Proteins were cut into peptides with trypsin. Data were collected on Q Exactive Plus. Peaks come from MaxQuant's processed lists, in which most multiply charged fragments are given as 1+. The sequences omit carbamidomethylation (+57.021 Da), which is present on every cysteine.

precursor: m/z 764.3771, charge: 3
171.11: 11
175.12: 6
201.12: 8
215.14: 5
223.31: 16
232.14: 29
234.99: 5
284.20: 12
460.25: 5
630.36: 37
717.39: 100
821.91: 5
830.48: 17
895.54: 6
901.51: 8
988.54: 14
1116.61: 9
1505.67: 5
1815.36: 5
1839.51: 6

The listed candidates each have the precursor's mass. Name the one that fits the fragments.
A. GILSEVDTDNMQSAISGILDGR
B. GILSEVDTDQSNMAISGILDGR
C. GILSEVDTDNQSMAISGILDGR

Answer: A

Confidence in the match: 99%
Assigned peaks:
y7: 717.39
y6: 630.36
y2: 232.14
y8: 830.48
y10: 988.54
b3: 284.20
b2: 171.11
y11: 1116.61
y9: 901.51
LS internal: 201.12
y1: 175.12
y4: 460.25